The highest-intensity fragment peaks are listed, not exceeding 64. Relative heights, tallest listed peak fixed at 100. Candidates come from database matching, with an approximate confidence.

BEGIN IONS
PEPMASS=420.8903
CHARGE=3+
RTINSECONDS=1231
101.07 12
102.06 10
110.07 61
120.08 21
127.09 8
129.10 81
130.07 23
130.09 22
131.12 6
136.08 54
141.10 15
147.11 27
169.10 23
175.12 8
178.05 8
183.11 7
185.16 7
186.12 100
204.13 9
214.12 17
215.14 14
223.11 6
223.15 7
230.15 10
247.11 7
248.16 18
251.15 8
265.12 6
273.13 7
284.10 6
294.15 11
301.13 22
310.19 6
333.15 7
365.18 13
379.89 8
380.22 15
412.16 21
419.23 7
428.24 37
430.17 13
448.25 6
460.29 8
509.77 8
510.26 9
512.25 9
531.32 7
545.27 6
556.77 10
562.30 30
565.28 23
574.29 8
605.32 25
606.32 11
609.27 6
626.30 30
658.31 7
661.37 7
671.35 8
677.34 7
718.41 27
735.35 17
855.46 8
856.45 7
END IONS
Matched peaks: 101.07 (immonium Q); 110.07 (immonium H); 129.10 (y1-H2O); 130.09 (y1-NH3); 136.08 (immonium Y); 147.11 (y1); 215.14 (a2); 230.15 (y2-H2O); 248.16 (y2); 419.23 (y7-H2O²⁺); 428.24 (y7²⁺); 430.17 (Q[Deamidated]YH internal); 509.77 (y8²⁺); 565.28 (y9-H2O²⁺); 574.29 (y9²⁺); 605.32 (y5); 718.41 (y6); 855.46 (y7)
ID: IQ[Deamidated]YHLTQQTK (very high)
Chemical formula: C56H89N15O18
Monoisotopic mass: 1259.6510 Da
Precursor mass error: -1.5 ppm
Share of listed intensity explained: 43%
Bond coverage: 7 of 9
Measured neutral mass: 1259.649 Da
Order not fixed by the main ion series: T6-Q8

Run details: The sample comes from Homo sapiens. Experimental condition: material: ejaculated spermatozoa. Acquired with HCD fragmentation.